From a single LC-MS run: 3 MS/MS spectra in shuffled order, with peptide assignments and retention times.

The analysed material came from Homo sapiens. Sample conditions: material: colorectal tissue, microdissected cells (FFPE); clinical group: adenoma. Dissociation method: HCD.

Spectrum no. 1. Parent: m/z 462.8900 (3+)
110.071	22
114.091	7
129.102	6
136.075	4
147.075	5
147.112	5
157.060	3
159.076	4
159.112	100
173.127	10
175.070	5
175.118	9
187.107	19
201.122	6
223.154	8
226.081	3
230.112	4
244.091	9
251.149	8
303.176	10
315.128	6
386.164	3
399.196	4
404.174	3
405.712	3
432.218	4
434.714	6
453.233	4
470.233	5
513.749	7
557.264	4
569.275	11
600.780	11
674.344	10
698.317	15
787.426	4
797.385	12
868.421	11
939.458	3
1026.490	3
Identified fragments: 175.118 = y1, 303.176 = y2, 432.218 = y3, 569.275 = y4, 698.317 = y5, 797.385 = y6, 399.196 = y6^2, 868.421 = y7, 434.714 = y7^2, 939.458 = y8, 470.233 = y8^2, 1026.490 = y9, 513.749 = y9^2, 557.264 = y10^2, 600.780 = y11^2, 187.107 = b2, 159.112 = a2, 147.075 = int. SS-CO, 157.060 = int. SS-H2O, 159.076 = int. SA, 175.070 = int. SS, 230.112 = int. SAA, 110.071 = imm H
Matches:
1) SVSSSAAVEHEQR (99%)
Elution time: 23.7 minutes

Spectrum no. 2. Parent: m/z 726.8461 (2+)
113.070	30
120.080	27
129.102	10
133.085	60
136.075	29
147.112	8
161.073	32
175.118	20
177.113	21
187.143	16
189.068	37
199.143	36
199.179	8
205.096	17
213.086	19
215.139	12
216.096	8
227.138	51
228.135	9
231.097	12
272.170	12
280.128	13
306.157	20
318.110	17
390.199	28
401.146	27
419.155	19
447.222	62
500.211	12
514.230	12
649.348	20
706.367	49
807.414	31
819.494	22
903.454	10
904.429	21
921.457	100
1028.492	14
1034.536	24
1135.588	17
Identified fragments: 175.118 = y1, 306.157 = y2, 649.348 = y5, 706.367 = y6, 807.414 = y7, 921.457 = y8, 1034.536 = y9, 1135.588 = y10, 189.068 = b2, 318.110 = b3, 419.155 = b4, 903.454 = y8-H2O, 904.429 = y8-NH3, 401.146 = b4-H2O, 514.230 = b5-H2O, 161.073 = a2, 187.143 = int. TI-CO, 213.086 = int. ET-H2O, 215.139 = int. TI, 216.096 = int. NT, 231.097 = int. ET, 120.080 = imm F
Matches:
1) GMETINTGPFVMR (99%)
Elution time: 137.7 minutes

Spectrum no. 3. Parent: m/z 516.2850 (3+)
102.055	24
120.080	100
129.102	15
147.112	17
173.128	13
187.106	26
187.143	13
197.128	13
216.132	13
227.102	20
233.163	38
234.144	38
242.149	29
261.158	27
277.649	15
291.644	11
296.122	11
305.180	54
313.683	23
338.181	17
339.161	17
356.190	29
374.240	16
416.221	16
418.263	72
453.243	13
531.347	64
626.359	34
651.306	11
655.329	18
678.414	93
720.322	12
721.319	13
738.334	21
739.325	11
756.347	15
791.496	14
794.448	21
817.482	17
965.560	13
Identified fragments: 147.112 = y1, 234.144 = y2, 305.180 = y3, 418.263 = y4, 531.347 = y5, 678.414 = y6, 791.496 = y7, 965.560 = y9, 242.149 = b2, 356.190 = b3, 453.243 = b4, 756.347 = b7, 129.102 = y1-H2O, 216.132 = y2-H2O, 338.181 = b3-H2O, 339.161 = b3-NH3, 651.306 = b6-H2O, 738.334 = b7-H2O, 739.325 = b7-NH3, 227.102 = int. PE, 233.163 = int. LF-CO, 261.158 = int. LF, 374.240 = int. LFI, 102.055 = imm E, 120.080 = imm F
Matches:
1) QLNPESSLFIIASK (99%)
Further peaks fit a co-eluting peptide: DPESLLVPAPLSGPR, 3+, precursor 516.62. Ions: 416.221 = y4, 626.359 = y6, 655.329 = b6, 794.448 = y8
Elution time: 169.7 minutes